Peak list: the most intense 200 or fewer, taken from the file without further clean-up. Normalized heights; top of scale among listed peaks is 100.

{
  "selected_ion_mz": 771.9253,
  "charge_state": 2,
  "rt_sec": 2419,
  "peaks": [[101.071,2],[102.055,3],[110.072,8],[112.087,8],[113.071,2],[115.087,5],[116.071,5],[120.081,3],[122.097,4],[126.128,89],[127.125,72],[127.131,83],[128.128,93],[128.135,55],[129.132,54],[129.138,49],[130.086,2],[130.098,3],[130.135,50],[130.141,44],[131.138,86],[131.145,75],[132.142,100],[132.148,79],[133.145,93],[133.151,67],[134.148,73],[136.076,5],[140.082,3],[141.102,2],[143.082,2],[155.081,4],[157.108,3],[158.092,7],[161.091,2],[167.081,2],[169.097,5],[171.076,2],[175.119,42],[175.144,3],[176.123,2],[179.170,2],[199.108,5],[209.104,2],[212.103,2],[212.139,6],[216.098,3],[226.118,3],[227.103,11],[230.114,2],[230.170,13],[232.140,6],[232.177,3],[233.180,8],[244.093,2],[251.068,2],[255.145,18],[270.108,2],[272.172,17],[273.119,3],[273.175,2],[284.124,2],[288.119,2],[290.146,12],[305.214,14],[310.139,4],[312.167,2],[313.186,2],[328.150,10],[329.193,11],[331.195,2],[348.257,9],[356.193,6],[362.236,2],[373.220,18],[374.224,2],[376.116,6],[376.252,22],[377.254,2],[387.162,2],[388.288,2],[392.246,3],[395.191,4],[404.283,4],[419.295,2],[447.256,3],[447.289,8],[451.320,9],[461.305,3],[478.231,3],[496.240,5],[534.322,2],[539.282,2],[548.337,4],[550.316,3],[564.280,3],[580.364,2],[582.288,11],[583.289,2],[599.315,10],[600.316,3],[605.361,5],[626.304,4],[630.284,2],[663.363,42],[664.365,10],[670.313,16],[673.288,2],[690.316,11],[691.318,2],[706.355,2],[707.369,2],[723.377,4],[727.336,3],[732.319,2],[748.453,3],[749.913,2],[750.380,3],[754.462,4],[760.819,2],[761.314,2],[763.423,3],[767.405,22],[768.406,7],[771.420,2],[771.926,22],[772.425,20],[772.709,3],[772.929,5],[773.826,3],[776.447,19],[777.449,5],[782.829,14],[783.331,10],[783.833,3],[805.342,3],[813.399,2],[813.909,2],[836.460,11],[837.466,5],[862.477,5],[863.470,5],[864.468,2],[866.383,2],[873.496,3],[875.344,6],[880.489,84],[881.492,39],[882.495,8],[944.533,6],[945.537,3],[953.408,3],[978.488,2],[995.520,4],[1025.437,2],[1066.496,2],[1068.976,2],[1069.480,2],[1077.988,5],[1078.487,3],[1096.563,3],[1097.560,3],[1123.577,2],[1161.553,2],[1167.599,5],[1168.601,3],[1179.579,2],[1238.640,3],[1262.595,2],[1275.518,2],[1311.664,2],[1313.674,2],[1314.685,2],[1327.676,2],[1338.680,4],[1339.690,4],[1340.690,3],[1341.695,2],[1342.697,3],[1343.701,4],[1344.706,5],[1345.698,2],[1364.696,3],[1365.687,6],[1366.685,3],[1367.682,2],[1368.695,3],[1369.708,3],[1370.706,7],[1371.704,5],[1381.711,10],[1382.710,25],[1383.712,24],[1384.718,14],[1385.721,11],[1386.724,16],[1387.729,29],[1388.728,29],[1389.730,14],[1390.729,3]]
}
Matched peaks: 132.142 tag reporter, 128.128 tag reporter, 133.145 tag reporter, 126.128 tag reporter, 131.138 tag reporter, 880.489 y8, 127.131 tag reporter, 132.148 tag reporter, 131.145 tag reporter, 134.148 tag reporter, 127.125 tag reporter, 133.151 tag reporter, 128.135 tag reporter, 129.132 tag reporter, 130.135 tag reporter, 129.138 tag reporter, 130.141 tag reporter, 663.363 b4, 175.119 y1, 881.492 y8 isotope, 771.926 prec^2, 376.252 b1, 767.405 y7, 772.425 prec^2 isotope, 776.447 b5, 373.220 y3, 255.145 y2-NH3, 272.172 y2, 305.214 whole tag, 227.103 int PE, 582.288 y5-NH3, 328.150 int PET, 599.315 y5, 664.365 b4 isotope, 348.257 a1, 447.289 b2, 882.495 y8 2nd isotope, 112.087 Imm-R-NH3, 768.406 y7 isotope, 158.092 y1-NH3, 944.533 b7, 356.193 y3-NH3, 1167.599 y11, 199.108 int TP, 862.477 y8-H2O, 169.097 int PA, 777.449 b5 isotope, 496.240 int PAPET, 772.929 prec^2 2nd isotope, 995.520 y9, 548.337 b3, 395.191 int PAPE, 310.139 int PET-H2O, 1097.560 y10 isotope, 1168.601 y11 isotope, 750.380 y7-NH3, 102.055 Imm-E, 945.537 b7 isotope, 873.496 b6, 600.316 y5 isotope, 1096.563 y10, 748.453 a5, 157.108 y1-H2O, 583.289 y5-NH3 isotope, 270.108 int ATD-H2O, 273.175 y2 isotope, 419.295 a2, 176.123 y1 isotope, 288.119 int ATD, 374.224 y3 isotope, 377.254 b1 isotope, 141.102 int PA-CO, 978.488 y9-NH3
Likeliest peptide: (tmtpro)-AATDLPAPETPR - 99%
Modifications: a TMTpro tag on the N-terminus
Formula: C61[13C]7H112N16[15N]2O22
Bonds covered: 10 of 11
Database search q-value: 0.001
Residues whose order the peaks leave open: P8-E9

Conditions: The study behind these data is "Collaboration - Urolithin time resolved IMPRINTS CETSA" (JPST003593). Sampled organism(s): Homo sapiens. Conditions of this sample: strain: HEK293; material: cells; fraction: 2. Digestion: trypsin. Spectra were acquired by HCD fragmentation; the instrument was Q Exactive.